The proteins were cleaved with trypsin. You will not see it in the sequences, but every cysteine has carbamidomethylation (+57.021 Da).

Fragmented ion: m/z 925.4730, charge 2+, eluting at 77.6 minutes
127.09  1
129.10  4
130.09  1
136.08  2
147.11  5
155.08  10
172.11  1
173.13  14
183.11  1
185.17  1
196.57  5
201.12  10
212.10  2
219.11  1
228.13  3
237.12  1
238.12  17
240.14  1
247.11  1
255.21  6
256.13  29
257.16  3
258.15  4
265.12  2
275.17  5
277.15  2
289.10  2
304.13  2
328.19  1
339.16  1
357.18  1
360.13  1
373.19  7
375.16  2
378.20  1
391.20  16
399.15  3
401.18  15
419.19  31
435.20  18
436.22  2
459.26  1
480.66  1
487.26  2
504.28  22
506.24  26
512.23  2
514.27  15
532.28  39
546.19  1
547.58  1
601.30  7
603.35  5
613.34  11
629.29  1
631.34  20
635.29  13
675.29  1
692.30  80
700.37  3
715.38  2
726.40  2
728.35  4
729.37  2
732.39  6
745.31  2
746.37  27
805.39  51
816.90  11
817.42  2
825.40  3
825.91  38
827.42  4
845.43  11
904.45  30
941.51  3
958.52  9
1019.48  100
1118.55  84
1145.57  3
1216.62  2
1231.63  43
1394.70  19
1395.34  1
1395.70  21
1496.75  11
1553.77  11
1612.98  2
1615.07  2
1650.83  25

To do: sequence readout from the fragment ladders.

With m/z 925.4730 and charge 2+, the precursor has a neutral mass of 1848.931 Da.

y fragments, read from the C-terminus, starting with one water and one proton (19.018):
y1 147.11: +128.09 = K
y2 275.17: +128.06 = Q
y3 435.20: +160.03 = C(+57.02)
y4 506.24: +71.04 = A
y5 635.29: +129.05 = E
y6 692.30: +57.01 = G
y7 805.39: +113.09 = L/I
y8 904.45: +99.06 = V
y9 1019.48: +115.03 = D
y10 1118.55: +99.07 = V
y11 1231.63: +113.08 = L/I
y12 1394.70: +163.07 = Y
Gap from the last y ion to MH+: 455.24 = a gap that this step does not resolve

Series: b; read from: N-terminus; start: a proton (1.007):
b2 201.12: +200.11 = possibly L/I + S, or T + V
b 732.39: +531.27 = a gap that this step does not resolve

The complement of y 1394.70 lies 255.13 from b 201.12: a gap that this step does not resolve

Partial sequence: <200.11><255.13>YLVDVLGEACQK. L is written for L/I.

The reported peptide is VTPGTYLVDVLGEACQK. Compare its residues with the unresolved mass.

200.11 = VT (calculated 200.116)
255.13 = PGT (calculated 255.122)
The peptide's calculated mass is 1848.929 Da.

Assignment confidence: high
Fragment matches: 147.11 = y(1), 275.17 = y(2), 435.20 = y(3), 506.24 = y(4), 635.29 = y(5), 692.30 = y(6), 805.39 = y(7), 904.45 = y(8), 1019.48 = y(9), 1118.55 = y(10), 1231.63 = y(11), 1394.70 = y(12), 201.12 = b(2), 732.39 = b(7), 129.10 = y(1)-H2O, 130.09 = y(1)-NH3, 257.16 = y(2)-H2O, 258.15 = y(2)-NH3, 816.90 = y(15)-NH3^2, 183.11 = b(2)-H2O, 601.30 = b(6)-H2O, 173.13 = a(2), 127.09 = internal-PG-CO, 155.08 = internal-PG, 237.12 = internal-TY-CO, 238.12 = internal-TPG-H2O, 247.11 = internal-TY-H2O, 256.13 = internal-TPG, 265.12 = internal-TY, 277.15 = internal-YL, 289.10 = internal-CQ, 357.18 = internal-TPGT, 360.13 = internal-ACQ, 378.20 = internal-TYL, 419.19 = internal-PGTY, 532.28 = internal-PGTYL, 631.34 = internal-PGTYLV, 136.08 = imm(Y), 1395.70 = y(12) M+1